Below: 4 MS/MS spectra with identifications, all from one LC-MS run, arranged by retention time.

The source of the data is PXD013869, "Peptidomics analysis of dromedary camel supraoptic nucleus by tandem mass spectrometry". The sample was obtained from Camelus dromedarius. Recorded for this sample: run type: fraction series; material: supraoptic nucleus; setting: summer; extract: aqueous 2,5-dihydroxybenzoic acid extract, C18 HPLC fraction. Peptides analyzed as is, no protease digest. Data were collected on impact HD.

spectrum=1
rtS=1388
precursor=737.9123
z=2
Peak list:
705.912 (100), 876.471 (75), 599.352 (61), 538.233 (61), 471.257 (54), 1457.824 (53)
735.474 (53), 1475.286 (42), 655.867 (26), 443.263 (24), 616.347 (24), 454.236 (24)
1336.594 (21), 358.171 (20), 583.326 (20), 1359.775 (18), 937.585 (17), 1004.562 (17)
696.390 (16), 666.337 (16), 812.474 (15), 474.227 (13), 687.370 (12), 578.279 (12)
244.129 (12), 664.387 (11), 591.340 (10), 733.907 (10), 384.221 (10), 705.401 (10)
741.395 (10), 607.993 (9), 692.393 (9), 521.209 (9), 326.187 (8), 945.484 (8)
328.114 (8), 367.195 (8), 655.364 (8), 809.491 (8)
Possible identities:
1) DKNLKPIKPM(+15.99)QF 0.99
Calculated monoisotopic mass: 1473.8014 Da | Share of listed intensity explained: 63% | Backbone bonds with an ion: 9 of 11 | Source protein: Phosphoglycerate mutase (Cadr_000009383, A0A5N4DKB4)
Ion assignments:
b(2): 244.129
b(3): 358.171
a(4): 443.263
b(4)-17: 454.236
b(4): 471.257
y(4)-17: 521.209
y(4): 538.233
internal-PIKPM(+15.99): 583.326
b(10)^2: 591.340
b(5): 599.352
y(10)^2: 616.347
b(11)^2: 655.364
y(5): 666.337
precursor-64^2: 705.912
b(7): 809.491
y(7)-64: 812.474
y(7): 876.471
b(8): 937.585
y(8): 1004.562
y(11): 1359.775

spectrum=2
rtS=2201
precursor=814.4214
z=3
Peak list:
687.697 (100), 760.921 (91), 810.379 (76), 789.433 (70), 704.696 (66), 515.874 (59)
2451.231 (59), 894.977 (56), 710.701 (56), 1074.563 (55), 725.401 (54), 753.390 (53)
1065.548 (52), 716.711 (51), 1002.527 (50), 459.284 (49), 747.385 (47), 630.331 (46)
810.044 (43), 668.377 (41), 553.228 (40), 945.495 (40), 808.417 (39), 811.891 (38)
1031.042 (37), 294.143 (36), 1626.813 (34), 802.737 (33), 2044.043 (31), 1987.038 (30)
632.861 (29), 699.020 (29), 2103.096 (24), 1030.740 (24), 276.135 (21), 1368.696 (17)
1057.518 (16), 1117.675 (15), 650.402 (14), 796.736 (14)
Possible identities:
1) ILKHTGPGILSM(+15.99)ANAGPNTNGSQF 0.99
Calculated monoisotopic mass: 2440.2169 Da | Share of listed intensity explained: 47% | Backbone bonds with an ion: 13 of 23
Ion assignments:
y(2)-18: 276.135
y(2): 294.143
b(9)^2: 459.284
b(12)^2: 632.861
b(6): 650.402
b(13)^2: 668.377
b(14)^2: 725.401
b(15)^2: 760.921
b(16)^2: 789.433
precursor-18^3: 808.417
b(18)^2: 894.977
b(19)^2: 945.495
b(20)^2: 1002.527
b(21)^2: 1031.042
b(22)-18^2: 1065.548
b(22)^2: 1074.563
b(11): 1117.675
b(20)-17: 1987.038
b(21)-17: 2044.043

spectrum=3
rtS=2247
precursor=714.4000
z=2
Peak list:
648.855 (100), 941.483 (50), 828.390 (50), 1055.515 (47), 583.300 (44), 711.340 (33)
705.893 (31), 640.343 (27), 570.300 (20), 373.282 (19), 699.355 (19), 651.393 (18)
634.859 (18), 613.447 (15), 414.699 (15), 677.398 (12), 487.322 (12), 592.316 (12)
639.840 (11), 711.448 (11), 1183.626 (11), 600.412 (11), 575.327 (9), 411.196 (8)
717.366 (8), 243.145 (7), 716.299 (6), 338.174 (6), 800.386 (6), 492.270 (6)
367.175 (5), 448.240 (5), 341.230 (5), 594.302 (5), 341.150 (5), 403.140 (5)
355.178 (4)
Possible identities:
1) AIRNDEELNKLL 0.99
Calculated monoisotopic mass: 1426.7780 Da | Share of listed intensity explained: 75% | Backbone bonds with an ion: 8 of 11
Ion assignments:
internal-NK: 243.145
b(3): 341.230
y(3): 373.282
b(7)^2: 414.699
y(4): 487.322
b(5): 570.300
b(10)-18^2: 583.300
b(10)^2: 592.316
y(5): 600.412
b(11)-18^2: 639.840
b(11)-17^2: 640.343
b(11)^2: 648.855
b(6): 699.355
precursor-17^2: 705.893
y(6)-18: 711.448
a(7): 800.386
b(7): 828.390
b(8): 941.483
b(9): 1055.515
b(10): 1183.626

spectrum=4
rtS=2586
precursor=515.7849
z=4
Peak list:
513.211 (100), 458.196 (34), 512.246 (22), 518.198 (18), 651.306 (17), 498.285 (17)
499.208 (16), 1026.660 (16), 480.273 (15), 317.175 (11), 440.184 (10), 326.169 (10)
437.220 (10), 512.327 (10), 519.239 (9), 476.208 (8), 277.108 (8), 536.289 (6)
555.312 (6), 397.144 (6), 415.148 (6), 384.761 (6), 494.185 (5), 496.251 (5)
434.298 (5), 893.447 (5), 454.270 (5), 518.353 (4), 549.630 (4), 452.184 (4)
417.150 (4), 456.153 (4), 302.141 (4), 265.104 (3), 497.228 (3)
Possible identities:
1) SVDIPLDKTVVNKDVFRD 0.90
Calculated monoisotopic mass: 2059.0950 Da | Share of listed intensity explained: 15% | Backbone bonds with an ion: 5 of 17 | Source protein: 60S ribosomal protein L27 (Cadr_000019555, A0A5N4D197)
Ion assignments:
b(3): 302.141
y(5)^2: 326.169
y(3): 437.220
y(4)-17: 519.239
y(4): 536.289
y(5): 651.306
y(7): 893.447